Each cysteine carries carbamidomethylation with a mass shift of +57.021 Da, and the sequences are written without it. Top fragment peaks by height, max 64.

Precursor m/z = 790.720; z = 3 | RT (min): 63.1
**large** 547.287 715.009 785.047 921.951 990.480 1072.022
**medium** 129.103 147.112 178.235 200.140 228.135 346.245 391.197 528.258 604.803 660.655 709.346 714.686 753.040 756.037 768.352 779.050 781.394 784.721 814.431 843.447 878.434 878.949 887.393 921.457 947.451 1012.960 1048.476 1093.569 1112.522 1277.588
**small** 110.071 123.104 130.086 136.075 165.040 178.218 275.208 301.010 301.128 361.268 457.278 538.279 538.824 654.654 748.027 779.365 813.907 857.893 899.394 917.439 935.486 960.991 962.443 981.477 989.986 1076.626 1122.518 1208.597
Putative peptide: NLYHSEAFSIN(+0.98)FRDAEEAKK [99%]
Modified residues: deamidation on N11
Formula: C105H156N28O35
Calculated monoisotopic mass: 2369.1288 Da
Bonds covered: 11 of 19
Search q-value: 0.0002
Protein match: Alpha-1-antiproteinase (SERPINA1, P34955)
Precursor neutral mass: 2369.138 Da
Peak assignments:
m/z 110.071: immonium H
m/z 129.103: y1-H2O
m/z 130.086: y1-NH3
m/z 136.075: immonium Y
m/z 147.112: y1
m/z 200.140: a2
m/z 228.135: b2
m/z 275.208: y2
m/z 301.128: internal-YH
m/z 346.245: y3
m/z 391.197: b3
m/z 457.278: y4-H2O
m/z 528.258: b4
m/z 538.279: y9-H2O²⁺
m/z 547.287: y9²⁺
m/z 604.803: y10²⁺
m/z 660.655: y17³⁺
m/z 715.009: y18³⁺
m/z 784.721: precursor-H2O³⁺
m/z 785.047: precursor-NH3³⁺
m/z 813.907: y14²⁺
m/z 878.434: y15²⁺
m/z 921.951: y16²⁺
m/z 962.443: b8
m/z 981.477: y17-H2O²⁺
m/z 990.480: y17²⁺
m/z 1012.960: b17²⁺
m/z 1048.476: b18²⁺
m/z 1072.022: y18²⁺
m/z 1093.569: y9
m/z 1112.522: b19²⁺
m/z 1208.597: y10
m/z 1277.588: b11

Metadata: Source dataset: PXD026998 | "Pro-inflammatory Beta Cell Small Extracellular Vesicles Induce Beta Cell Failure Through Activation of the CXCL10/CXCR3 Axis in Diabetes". The sample material stems from Mus musculus. Conditions of this sample: strain: MIN6; material: small extracellular vesicles from beta cells; treatment: pro-inflammatory cytokines. The protease used was trypsin. Precursors were fragmented using HCD; instrument: Orbitrap Fusion Lumos.